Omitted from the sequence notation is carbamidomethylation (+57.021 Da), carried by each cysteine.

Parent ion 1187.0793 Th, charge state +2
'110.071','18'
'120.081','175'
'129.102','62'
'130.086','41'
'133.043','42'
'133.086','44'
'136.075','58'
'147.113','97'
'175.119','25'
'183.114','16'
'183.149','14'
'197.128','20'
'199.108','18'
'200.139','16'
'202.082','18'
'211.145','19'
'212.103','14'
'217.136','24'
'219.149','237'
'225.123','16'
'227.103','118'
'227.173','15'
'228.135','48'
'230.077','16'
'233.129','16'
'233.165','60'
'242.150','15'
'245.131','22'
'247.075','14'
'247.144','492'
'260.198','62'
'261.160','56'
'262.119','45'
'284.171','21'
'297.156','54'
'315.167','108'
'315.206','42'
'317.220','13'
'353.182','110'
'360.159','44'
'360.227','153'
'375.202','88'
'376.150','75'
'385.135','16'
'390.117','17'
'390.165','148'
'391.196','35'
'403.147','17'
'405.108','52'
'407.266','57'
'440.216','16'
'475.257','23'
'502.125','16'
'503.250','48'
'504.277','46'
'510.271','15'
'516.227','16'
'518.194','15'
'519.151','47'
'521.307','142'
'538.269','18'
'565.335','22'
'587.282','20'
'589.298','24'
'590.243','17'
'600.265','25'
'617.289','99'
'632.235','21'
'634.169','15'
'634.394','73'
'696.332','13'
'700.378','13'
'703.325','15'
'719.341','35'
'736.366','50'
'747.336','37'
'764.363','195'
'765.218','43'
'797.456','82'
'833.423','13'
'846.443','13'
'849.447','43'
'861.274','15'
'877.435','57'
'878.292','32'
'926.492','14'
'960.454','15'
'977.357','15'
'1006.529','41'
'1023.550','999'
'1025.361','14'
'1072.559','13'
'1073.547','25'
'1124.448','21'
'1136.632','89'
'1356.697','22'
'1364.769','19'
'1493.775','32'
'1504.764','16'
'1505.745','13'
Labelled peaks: 147.113 -> y1 +K; 260.198 -> y2 +I; 407.266 -> y3 +F; 521.307 -> y4 +N; 634.394 -> y5 +L; 797.456 -> y6 +Y; 926.492 -> y7 +E; 1023.550 -> y8 +P; 1136.632 -> y9 +I; 1493.775 -> y12 +EDL; 247.144 -> b2 +VF; 360.227 -> b3 +I; 1124.448 -> b9; 129.102 -> y1-H2O; 130.086 -> y1-NH3; 504.277 -> y4-NH3; 1006.529 -> y8-NH3; 219.149 -> a2; 183.149 -> int(IP-CO); 199.108 -> int(PE-CO); 200.139 -> int(LN-CO); 202.082 -> int(DN-CO); 211.145 -> int(IP); 217.136 -> int(IM-CO); 227.103 -> int(PE); 227.173 -> int(LI); 228.135 -> int(LN); 230.077 -> int(DN); 233.165 -> int(FI-CO); 245.131 -> int(IM); 247.075 -> int(MD); 261.160 -> int(FI); 262.119 -> int(NF); 360.159 -> int(IMD); 375.202 -> int(LNF); 390.165 -> int(PEY); 391.196 -> int(YLN); 405.108 -> int(CED); 503.250 -> int(IPEY); 518.194 -> int(CEDL); 519.151 -> int(DNCE); 538.269 -> int(YLNF); 617.289 -> int(PEYLN); 764.363 -> int(PEYLNF); 120.081 -> Imm-F; 133.043 -> Imm-C(cam); 136.075 -> Imm-Y
ID: VFIMDNCEDLIPEYLNFIK [99%]
Modifications: only the fixed ones
Molecular formula: C109H165N23O32S2
Monoisotopic mass: 2372.1432 Da
Precursor mass error: +0.3 ppm
Intensity explained: 75%
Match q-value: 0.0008
Precursor neutral mass: 2372.144 Da
Residues whose order the peaks leave open: V1-F2, M4-C7, E8-D9

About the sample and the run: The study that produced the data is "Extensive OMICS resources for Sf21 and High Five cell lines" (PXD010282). The study covers Spodoptera frugiperda and Trichoplusia ni. Protein cleavage by trypsin. Processing: isotope clusters collapsed and converted to charge 1; other peaks left as measured.